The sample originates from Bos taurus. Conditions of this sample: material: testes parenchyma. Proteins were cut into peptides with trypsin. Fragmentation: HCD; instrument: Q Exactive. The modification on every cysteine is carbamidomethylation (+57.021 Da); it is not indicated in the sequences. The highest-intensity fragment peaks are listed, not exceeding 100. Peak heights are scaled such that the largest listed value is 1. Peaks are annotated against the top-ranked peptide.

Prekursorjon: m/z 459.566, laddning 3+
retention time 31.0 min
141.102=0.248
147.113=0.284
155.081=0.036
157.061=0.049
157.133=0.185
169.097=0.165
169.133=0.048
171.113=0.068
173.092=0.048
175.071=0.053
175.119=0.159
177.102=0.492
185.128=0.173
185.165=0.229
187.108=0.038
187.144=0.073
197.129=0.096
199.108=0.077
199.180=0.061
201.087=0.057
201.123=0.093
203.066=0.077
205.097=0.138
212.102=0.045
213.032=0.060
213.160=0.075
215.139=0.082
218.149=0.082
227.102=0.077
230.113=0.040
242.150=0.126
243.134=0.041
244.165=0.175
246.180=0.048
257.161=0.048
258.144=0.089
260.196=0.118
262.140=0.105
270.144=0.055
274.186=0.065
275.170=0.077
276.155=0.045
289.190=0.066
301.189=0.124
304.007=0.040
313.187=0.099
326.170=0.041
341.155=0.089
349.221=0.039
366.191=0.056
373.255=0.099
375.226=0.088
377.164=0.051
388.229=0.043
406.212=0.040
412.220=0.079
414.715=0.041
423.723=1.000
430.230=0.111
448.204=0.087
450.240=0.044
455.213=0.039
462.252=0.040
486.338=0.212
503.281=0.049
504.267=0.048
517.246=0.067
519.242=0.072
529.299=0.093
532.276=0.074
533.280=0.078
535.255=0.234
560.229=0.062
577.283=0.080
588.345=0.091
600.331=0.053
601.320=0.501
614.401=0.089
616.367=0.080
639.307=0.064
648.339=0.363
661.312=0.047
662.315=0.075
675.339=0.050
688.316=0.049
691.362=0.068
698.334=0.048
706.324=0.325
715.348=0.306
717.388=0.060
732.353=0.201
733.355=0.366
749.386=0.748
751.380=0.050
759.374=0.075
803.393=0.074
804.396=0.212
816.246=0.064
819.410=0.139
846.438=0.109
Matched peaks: 147.113 -> y(1), 246.180 -> y(2), 375.226 -> y(3), 504.267 -> y(4), 601.320 -> y(5), 715.348 -> y(6), 169.097 -> b(2), 662.315 -> b(7), 698.334 -> y(6)-NH3, 141.102 -> a(2)
Proposed peptide: APANNPPNPEEVK
P(correct): 90%
Chemical formula: C59H93N17O21 | Share of listed intensity explained: 15% | Backbone bonds with an ion: 7 of 12 | Source protein: Solute carrier family 4 member 1 adaptor protein (SLC4A1AP, F1MR50) | Position in protein: 35-47 | Species: Bos taurus | Measured neutral mass: 1375.676 Da